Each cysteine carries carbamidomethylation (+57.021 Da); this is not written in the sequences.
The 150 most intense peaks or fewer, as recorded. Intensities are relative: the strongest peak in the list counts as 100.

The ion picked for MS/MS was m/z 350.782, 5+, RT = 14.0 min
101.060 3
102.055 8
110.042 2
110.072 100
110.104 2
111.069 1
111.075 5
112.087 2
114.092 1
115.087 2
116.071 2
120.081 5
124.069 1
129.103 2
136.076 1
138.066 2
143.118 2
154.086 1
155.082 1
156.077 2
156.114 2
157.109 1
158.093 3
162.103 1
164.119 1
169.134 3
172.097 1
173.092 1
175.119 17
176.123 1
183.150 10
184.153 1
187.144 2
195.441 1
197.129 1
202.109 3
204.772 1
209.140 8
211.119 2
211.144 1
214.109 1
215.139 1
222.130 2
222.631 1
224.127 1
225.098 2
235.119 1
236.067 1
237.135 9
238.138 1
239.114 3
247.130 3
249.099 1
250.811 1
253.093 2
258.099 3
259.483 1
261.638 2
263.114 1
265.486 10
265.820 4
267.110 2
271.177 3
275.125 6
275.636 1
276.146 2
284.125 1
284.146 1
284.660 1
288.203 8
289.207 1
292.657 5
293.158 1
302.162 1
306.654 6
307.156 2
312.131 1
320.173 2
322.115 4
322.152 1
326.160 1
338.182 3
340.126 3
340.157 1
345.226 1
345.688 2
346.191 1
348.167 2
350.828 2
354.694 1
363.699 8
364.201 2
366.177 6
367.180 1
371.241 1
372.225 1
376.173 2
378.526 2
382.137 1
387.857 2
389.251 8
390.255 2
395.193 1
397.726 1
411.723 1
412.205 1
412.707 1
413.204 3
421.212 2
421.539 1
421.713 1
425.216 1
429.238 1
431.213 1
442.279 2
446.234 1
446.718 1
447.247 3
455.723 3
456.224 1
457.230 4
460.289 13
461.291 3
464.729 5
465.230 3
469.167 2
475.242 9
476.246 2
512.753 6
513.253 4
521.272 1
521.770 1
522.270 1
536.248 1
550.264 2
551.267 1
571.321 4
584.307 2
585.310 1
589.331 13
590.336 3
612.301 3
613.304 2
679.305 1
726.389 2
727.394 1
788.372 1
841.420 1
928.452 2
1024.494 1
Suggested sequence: HVTHHPLSDHEATLR - uncertain, 50%; HVTHHPISDHEATLR - uncertain, 50%
I/L variants: identical fragment masses.
Precursor neutral mass: 1748.874 Da
Ions assigned (best match):
102.055	immonium E
110.072	immonium H
111.075	immonium H iso1
112.087	immonium R-NH3
155.082	internal AT-H2O
157.109	y1-H2O
158.093	y1-NH3
173.092	internal AT
175.119	y1
176.123	y1 iso1
183.150	internal PL-CO
184.153	internal PL-CO iso1
187.144	internal TL-CO
197.129	internal TL-H2O
204.772	b5³⁺
209.140	a2
211.119	internal TH-CO
211.144	internal PL
215.139	internal TL
225.098	internal DH-CO
235.119	internal HP
237.135	b2
238.138	b2 iso1
239.114	internal TH
247.130	internal HH-CO
249.099	internal HE-H2O
253.093	internal DH
267.110	internal HE
271.177	y2-NH3
275.125	internal HH
288.203	y2
289.207	y2 iso1
306.654	b5²⁺
307.156	b5²⁺ iso1
320.173	b3-H2O
322.115	internal SDH-H2O
338.182	b3
340.126	internal SDH
354.694	y6-H2O²⁺
363.699	y6²⁺
364.201	y6²⁺ iso1
371.241	y3-H2O
372.225	y3-NH3
376.173	internal THH
382.137	internal DHE
387.857	b10³⁺
389.251	y3
390.255	y3 iso1
411.723	b7²⁺
412.205	y7-H2O²⁺
412.707	y7-H2O²⁺ iso1
413.204	internal PLSD
421.212	y7²⁺
421.713	y7²⁺ iso1
442.279	y4-H2O
446.234	b8-H2O²⁺
447.247	a4
455.723	y8-H2O²⁺
456.224	y8-H2O²⁺ iso1
457.230	b4-H2O
460.289	y4
461.291	y4 iso1
464.729	y8²⁺
465.230	y8²⁺ iso1
469.167	internal SDHE
475.242	b4
476.246	b4 iso1
512.753	b9²⁺
513.253	b9²⁺ iso1
521.272	y9²⁺
521.770	y9²⁺ iso1
522.270	y9²⁺ iso2
550.264	internal PLSDH
551.267	internal PLSDH iso1
571.321	y5-H2O
584.307	a5
585.310	a5 iso1
589.331	y5
590.336	y5 iso1
612.301	b5
613.304	b5 iso1
679.305	internal PLSDHE
726.389	y6
727.394	y6 iso1
841.420	y7
928.452	y8
1024.494	b9

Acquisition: The specimen is from Homo sapiens. The sample: strain: EBV-transformed B-lymphoblastoid cell line; material: cells; medium: RPMI with 10% fetal calf serum; extract: HLA-DQ bound peptides, anti-DQ affinity purification and acid elution; method: nano-LC C18, Q Exactive data-dependent acquisition, positive mode. The peptide ions were fragmented by HCD.